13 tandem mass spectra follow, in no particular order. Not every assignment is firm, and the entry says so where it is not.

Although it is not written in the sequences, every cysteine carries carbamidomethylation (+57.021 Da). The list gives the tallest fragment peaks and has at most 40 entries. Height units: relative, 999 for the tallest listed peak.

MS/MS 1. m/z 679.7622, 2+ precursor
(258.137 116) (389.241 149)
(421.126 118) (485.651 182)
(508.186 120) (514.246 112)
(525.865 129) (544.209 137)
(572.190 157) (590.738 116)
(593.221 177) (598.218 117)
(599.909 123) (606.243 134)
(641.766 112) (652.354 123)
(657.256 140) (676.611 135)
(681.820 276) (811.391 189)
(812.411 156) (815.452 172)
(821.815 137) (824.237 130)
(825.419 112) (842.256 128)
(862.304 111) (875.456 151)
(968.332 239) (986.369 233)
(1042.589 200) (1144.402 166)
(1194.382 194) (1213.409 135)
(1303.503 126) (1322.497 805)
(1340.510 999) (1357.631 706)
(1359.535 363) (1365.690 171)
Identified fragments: nothing assigned
Rank 1: no peptide assigned

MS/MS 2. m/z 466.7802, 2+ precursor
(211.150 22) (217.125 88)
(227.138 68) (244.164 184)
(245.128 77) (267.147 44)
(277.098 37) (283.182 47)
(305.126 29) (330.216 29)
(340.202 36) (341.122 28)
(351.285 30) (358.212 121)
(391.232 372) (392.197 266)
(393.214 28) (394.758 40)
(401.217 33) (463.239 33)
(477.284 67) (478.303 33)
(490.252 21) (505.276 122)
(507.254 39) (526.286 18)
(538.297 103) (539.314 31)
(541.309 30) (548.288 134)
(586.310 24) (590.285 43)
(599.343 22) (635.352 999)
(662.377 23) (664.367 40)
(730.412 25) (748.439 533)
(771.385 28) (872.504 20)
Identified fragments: y(2)-NH3 = 227.138 | y(2) = 244.164 | internal PF = 245.128 | internal LPF = 358.212 | y(3) = 391.232 | internal PFF = 392.197 | internal LPFF = 505.276 | y(4) = 538.297 | y(5) = 635.352 | y(6) = 748.439
Rank 1: AILPFFPK, 90%

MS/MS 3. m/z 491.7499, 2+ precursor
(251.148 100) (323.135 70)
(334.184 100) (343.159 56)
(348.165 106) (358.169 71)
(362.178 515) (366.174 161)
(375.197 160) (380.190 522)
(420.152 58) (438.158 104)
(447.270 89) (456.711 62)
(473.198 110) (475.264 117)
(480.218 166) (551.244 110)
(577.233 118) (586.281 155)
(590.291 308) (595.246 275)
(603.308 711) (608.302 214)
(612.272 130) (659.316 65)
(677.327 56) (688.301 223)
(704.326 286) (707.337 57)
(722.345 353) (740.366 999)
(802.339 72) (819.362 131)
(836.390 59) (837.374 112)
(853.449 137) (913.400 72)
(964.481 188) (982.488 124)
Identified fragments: internal LH = 251.148 | internal LDN = 343.159 | y(3)-NH3 = 358.169 | b(3)-H2O = 362.178 | internal HLD = 366.174 | y(3) = 375.197 | b(3) = 380.190 | y(4)-NH3 = 473.198 | b(4)-H2O = 475.264 | internal HLDN = 480.218 | y(5)-NH3 = 586.281 | b(5)-H2O = 590.291 | y(5) = 603.308 | b(5) = 608.302 | b(6) = 722.345 | y(6) = 740.366 | b(7)-NH3 = 819.362 | b(7) = 836.390 | y(7) = 853.449 | precursor = 982.488
Rank 1: ELHLDNNK, 95%

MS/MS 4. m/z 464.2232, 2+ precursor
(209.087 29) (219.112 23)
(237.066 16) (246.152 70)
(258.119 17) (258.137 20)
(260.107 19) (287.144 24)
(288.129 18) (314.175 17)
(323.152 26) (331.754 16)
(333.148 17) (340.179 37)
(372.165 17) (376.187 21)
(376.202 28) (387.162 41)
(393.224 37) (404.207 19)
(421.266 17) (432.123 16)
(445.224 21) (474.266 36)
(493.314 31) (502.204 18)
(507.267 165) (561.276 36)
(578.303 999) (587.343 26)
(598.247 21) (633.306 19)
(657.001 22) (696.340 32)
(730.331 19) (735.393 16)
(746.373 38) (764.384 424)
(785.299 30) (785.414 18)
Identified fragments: internal FA = 219.112 | internal WAN = 372.165 | y(3) = 393.224 | y(4) = 507.267 | y(5)-NH3 = 561.276 | y(5) = 578.303 | y(6) = 764.384
Rank 1: YWANFAR, 98%

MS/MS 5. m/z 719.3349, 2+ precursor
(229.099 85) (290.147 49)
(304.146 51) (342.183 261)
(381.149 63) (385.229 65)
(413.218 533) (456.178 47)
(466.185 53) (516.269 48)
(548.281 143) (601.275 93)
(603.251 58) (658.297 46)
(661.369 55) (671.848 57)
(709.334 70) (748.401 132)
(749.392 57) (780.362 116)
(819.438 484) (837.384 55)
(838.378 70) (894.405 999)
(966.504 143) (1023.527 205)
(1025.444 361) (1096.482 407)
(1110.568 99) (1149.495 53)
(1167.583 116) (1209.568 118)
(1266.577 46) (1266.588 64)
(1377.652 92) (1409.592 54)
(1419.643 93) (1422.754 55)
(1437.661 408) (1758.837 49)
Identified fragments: nothing assigned
Rank 1: no reliable match

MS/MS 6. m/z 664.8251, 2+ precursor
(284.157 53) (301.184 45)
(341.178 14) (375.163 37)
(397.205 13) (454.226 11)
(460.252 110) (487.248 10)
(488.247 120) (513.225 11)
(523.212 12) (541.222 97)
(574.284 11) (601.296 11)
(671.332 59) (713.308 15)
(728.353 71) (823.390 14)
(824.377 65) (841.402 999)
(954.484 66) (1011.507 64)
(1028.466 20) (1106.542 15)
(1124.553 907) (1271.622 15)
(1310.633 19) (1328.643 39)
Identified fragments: nothing assigned
Rank 1: not identified

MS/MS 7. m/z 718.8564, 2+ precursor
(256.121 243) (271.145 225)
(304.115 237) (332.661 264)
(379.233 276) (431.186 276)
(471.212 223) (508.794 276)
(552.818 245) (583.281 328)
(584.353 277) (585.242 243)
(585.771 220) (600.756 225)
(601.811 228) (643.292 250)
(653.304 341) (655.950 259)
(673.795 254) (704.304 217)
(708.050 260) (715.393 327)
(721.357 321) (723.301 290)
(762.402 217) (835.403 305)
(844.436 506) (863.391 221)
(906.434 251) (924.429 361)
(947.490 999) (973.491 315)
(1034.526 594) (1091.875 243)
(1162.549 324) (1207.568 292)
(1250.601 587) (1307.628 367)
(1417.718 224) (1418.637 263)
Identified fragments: y(8) = 947.490 | y(9) = 1034.526 | y(11) = 1250.601
Rank 1: VSSESINFDPVDK, 50%

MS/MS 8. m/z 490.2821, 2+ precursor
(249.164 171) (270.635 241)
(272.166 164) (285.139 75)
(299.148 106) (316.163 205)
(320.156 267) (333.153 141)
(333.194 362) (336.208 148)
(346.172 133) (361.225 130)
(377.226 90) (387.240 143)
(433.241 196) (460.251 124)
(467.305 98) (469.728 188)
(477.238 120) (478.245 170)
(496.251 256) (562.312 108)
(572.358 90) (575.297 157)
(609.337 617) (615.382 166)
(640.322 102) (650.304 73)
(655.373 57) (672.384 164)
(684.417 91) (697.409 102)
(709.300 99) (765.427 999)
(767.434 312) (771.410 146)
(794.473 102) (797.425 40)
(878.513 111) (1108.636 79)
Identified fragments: y(2)-NH3 = 316.163 | y(2) = 333.194 | internal GVLY = 433.241 | y(3)-H2O = 478.245 | y(3) = 496.251 | y(4) = 609.337 | y(6) = 765.427 | y(7) = 878.513
Rank 1: TLGVLYWK, 90%

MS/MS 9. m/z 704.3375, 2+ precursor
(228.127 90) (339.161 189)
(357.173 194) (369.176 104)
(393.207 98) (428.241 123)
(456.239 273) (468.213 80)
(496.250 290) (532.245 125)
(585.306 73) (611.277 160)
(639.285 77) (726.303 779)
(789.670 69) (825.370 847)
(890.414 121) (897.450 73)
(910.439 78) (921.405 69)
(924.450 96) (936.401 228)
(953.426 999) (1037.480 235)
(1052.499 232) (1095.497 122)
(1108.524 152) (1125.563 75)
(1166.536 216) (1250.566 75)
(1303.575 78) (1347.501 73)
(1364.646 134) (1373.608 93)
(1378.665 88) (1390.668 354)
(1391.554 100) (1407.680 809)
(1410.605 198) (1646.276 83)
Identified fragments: nothing assigned
Rank 1: unassigned

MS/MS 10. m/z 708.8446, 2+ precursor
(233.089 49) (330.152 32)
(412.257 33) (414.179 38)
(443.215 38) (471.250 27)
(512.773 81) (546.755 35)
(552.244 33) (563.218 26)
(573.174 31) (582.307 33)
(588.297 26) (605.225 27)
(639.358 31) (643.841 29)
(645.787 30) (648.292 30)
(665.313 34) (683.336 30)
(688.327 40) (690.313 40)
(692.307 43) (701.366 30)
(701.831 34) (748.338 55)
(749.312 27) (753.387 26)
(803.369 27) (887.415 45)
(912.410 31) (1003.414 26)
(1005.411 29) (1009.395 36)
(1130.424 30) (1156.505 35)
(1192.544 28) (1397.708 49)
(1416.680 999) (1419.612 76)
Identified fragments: nothing assigned
Rank 1: unassigned

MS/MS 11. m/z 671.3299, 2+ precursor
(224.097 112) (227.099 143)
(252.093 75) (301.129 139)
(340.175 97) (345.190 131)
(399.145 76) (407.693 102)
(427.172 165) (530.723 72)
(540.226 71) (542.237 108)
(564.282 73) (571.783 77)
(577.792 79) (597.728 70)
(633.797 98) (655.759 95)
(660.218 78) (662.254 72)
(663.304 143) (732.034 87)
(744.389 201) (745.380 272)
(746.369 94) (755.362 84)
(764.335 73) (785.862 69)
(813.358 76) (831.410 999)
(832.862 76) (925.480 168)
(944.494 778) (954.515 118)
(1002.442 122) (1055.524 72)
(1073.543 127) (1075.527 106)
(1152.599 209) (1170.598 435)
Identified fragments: nothing assigned
Rank 1: unassigned

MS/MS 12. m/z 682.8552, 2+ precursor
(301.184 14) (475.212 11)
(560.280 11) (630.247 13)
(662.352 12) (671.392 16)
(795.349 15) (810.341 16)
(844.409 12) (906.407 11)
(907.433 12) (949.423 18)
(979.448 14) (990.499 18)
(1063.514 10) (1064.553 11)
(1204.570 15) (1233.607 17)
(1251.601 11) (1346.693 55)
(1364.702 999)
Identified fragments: nothing assigned
Rank 1: unidentified

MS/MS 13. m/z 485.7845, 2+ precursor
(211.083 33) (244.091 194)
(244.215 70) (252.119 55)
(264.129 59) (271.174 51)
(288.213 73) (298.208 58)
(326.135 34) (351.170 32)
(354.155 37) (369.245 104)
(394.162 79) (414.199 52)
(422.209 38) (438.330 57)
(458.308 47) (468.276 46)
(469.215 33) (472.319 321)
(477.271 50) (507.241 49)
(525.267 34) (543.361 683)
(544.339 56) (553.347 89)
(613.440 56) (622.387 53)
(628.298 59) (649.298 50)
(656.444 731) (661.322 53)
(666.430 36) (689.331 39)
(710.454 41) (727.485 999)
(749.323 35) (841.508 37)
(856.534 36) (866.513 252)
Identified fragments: b(2) = 244.091 | y(2)-NH3 = 271.174 | y(4) = 472.319 | precursor-NH3++ = 477.271 | y(5) = 543.361 | y(6) = 656.444 | y(7)-NH3 = 710.454 | y(7) = 727.485 | y(8) = 856.534
Rank 1: NEALAALLR, 95%

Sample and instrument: The biological source of the sample is Mus musculus. Proteolytic enzyme: trypsin. Instrument: timsTOF Pro. Charge deconvolution was applied to those fragments whose charge was readable.